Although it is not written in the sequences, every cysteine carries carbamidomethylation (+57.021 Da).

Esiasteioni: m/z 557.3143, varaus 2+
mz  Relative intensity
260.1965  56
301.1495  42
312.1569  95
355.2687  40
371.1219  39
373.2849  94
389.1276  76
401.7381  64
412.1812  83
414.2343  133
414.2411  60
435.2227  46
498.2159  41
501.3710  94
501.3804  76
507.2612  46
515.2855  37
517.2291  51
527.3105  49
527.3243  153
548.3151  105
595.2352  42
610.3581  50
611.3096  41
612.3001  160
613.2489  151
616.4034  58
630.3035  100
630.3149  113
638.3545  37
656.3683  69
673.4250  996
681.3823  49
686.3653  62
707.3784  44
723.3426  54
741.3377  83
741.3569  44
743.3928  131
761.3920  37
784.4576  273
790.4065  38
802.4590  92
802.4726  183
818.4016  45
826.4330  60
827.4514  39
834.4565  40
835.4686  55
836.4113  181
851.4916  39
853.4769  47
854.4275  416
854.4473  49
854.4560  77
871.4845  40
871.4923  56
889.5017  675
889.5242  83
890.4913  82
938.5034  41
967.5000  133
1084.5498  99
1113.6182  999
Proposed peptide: [Gln->pyro-Glu]-QLSEGDKILK (0.99)
PTMs: cyclisation to pyroglutamate on the N-terminus
Molecular formula: C49H84N12O17
Calculated monoisotopic mass: 1112.6077 Da
Error: +5.7 ppm
Explained intensity: 67%
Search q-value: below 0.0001
Explained peaks: 260.1965 y2 +LK, 373.2849 y3 +I, 501.3804 y4 +K, 616.4034 y5 +D, 673.4250 y6 +G, 802.4726 y7 +E, 401.7381 y7++, 889.5017 y8 +S, 312.1569 b3 +[Gln->pyro-Glu]-QLS, 498.2159 b5 +EG, 613.2489 b6 +D, 741.3377 b7 +K, 854.4275 b8 +I, 967.5000 b9 +L, 355.2687 y3-H2O, 784.4576 y7-H2O, 871.4845 y8-H2O, 595.2352 b6-H2O, 723.3426 b7-H2O, 836.4113 b8-H2O, 826.4330 a8, 548.3151 precursor-H2O++, 1113.6182 precursor, 301.1495 int. GDK, 414.2343 int. GDKI

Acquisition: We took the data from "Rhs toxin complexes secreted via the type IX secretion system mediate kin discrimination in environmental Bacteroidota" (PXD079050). The sample analysed here came from Chryseobacterium nematophagum. Sample details: material: culture supernatant (secreted proteins); time: overnight culture; extract: TCA precipitation. Digestion: trypsin. The measurements were made on timsTOF HT.